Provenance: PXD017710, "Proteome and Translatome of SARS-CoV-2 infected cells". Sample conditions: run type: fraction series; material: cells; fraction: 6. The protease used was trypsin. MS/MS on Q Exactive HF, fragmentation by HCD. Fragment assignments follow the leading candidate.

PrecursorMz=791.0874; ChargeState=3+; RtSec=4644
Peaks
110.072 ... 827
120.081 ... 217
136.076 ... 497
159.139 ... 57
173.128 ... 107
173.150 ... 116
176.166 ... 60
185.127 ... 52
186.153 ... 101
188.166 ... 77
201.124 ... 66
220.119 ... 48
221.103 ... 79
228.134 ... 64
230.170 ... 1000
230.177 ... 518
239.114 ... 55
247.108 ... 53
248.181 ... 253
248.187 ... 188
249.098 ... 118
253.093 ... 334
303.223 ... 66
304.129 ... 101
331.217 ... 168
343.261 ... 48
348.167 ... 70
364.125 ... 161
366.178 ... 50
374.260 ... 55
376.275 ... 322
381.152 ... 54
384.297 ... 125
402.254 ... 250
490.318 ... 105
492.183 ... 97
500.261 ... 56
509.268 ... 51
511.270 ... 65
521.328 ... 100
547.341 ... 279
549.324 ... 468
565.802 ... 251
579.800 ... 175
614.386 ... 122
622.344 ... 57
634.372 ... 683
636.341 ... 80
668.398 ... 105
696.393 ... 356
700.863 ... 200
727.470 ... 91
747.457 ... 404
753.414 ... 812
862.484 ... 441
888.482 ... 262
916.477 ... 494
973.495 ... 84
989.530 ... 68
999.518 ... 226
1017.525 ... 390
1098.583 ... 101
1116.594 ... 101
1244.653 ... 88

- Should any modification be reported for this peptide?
  Affirmative: a TMT 6/10/11-plex tag on the N-terminus and a TMT 6/10/11-plex tag on K17.

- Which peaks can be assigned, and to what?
  y1 +K(tmt) at 376.275 | y2 +N at 490.318 | y3 +G at 547.341 | y4 +S at 634.372 | y5 +I at 747.457 | y6 +D at 862.484 | b1 +(tmt)-T at 331.217 | b2 +A at 402.254 | b3 +F at 549.324 | b4 +F at 696.393 | b5 +G at 753.414 | b6 +Y at 916.477 | b7 +T at 1017.525 | b8 +V at 1116.594 | b9 +Q at 1244.653 | b7-H2O at 999.518 | b8-H2O at 1098.583 | a1 at 303.223 | a2 at 374.260 | a3 at 521.328 | a4 at 668.398 | a6 at 888.482 | a7 at 989.530 | int TV-CO at 173.128 | int TV at 201.124 | int VQ at 228.134 | int HD at 253.093 | int HDI at 366.178 | int QHD at 381.152 | immonium H at 110.072 | immonium F at 120.081 | immonium Y at 136.076 | tag ion at 230.170

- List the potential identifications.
  - (tmt)-TAFFGYTVQQHDISGNK(tmt) (prob. 0.99)

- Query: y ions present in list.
  y1, y2, y3, y4, y5 and y6.

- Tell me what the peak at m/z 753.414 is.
  The identity of the m/z 753.414 peak is b5: the first 5 residues (TAFFG), charge 1+.